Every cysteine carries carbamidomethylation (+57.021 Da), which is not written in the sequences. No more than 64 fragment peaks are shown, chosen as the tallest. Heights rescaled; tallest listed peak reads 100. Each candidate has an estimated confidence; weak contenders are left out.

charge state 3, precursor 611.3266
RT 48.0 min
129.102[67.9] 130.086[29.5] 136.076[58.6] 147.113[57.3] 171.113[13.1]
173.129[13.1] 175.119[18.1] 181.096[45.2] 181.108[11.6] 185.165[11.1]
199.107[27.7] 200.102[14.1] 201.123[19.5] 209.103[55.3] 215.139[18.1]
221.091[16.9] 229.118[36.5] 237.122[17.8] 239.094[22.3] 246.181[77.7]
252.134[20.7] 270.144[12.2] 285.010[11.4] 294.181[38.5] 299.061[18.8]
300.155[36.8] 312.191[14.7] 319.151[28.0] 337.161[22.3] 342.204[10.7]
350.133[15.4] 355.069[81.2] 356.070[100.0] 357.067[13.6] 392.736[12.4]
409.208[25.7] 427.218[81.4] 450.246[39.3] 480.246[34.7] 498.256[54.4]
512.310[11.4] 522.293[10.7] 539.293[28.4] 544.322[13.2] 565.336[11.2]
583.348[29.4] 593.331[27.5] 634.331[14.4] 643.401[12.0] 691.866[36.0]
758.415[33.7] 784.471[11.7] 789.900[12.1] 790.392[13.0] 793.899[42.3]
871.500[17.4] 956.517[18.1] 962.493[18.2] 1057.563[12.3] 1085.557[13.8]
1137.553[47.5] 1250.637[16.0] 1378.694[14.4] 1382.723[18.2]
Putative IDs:
- HAQLPSLEGDLRGPDVK (99%)
Modified residues: none
Cleavages seen: 10 of 16
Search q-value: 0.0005
Order not fixed by the main ion series: H1-A2, P5-S6, G9-D10, L11-P14
Fragment ions: 427.218 int. PSLE; 246.181 y(2); 129.102 y(1)-H2O; 147.113 y(1); 209.103 b(2); 498.256 y(5)-NH3; 793.899 b(15)^2+; 450.246 b(4); 300.155 int. LEG; 691.866 y(13)^2+; 130.086 y(1)-NH3; 319.151 b(3)-H2O; 337.161 b(3); 1382.723 y(13); 956.517 y(9); 634.331 b(6); 1085.557 y(10); 392.736 y(7)^2+; 784.471 y(7); 181.108 y(3)^2+

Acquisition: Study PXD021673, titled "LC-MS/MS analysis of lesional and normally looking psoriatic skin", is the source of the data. The sample originates from Homo sapiens. Experimental condition: material: healthy skin; clinical group: healthy volunteer. The protein sample was treated with trypsin for digestion. Measured on Q Exactive (HCD).